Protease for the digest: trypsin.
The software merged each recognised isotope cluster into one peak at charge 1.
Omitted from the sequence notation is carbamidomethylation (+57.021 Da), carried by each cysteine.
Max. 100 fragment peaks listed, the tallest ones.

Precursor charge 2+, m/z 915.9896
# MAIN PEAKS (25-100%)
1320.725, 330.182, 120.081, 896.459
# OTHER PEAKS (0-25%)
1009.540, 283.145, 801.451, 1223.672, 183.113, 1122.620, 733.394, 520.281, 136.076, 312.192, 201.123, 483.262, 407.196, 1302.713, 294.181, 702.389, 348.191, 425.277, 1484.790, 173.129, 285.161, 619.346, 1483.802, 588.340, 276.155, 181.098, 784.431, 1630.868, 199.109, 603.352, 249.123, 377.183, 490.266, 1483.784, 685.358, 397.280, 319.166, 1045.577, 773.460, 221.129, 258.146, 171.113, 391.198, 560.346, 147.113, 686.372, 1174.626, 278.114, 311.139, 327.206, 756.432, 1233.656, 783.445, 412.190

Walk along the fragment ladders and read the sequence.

With m/z 915.9896 and charge 2+, the precursor has a neutral mass of 1829.965 Da.

Take water plus a proton (19.018) as the start and read the y series from the C-terminus:
y1 147.113: +128.095 = K
y2 276.155: +129.042 = E
y3 407.196: +131.041 = M
y4 520.281: +113.085 = L/I
y5 619.346: +99.065 = V
y6 733.394: +114.048 = N
y7 896.459: +163.065 = Y
y8 1009.540: +113.081 = L/I
y9 1122.620: +113.080 = L/I
y10 1223.672: +101.052 = T
y11 1320.725: +97.053 = P
y12 1483.784: +163.059 = Y
y13 1630.868: +147.084 = F
Last y -> MH+ (whole peptide): 200.10 = possibly L/I + S, or T + V

Reading from the N-terminal end, the b series starts at a proton (1.007):
b2 201.123: +200.116 = possibly L/I + S, or T + V
b3 348.191: +147.068 = F

Together the steps give [200.116]FYPTLLYNVLMEK, with each open stretch written as its mass. L = Leu or Ile.

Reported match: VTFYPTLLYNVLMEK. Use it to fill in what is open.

VT weighs 200.116, for the gap of 200.116.
The whole peptide comes to 1829.964 Da, against 1829.965 measured.

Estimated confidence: 99%
Labelled peaks: {"y_11": 1320.725, "b_3-H2O": 330.182, "imm(F)": 120.081, "y_7": 896.459, "y_8": 1009.540, "int FY-CO": 283.145, "y_10": 1223.672, "b_2-H2O": 183.113, "y_9": 1122.620, "y_6": 733.394, "y_4": 520.281, "imm(Y)": 136.076, "int PTL": 312.192, "b_2": 201.123, "y_3": 407.196, "y_11-H2O": 1302.713, "int PTL-H2O": 294.181, "b_3": 348.191, "int PTLL": 425.277, "a_2": 173.129, "y_5": 619.346, "int PTLLY": 588.340, "y_2": 276.155, "int PT-H2O": 181.098, "y_13": 1630.868, "int PT": 199.109, "int TF": 249.123, "int YNV": 377.183, "int LYNV": 490.266, "y_12": 1483.784, "int TF-CO": 221.129, "y_2-H2O": 258.146, "int PT-CO": 171.113, "int LYN": 391.198, "y_1": 147.113, "int YN": 278.114, "int FY": 311.139, "int NVL": 327.206, "int TFY": 412.190}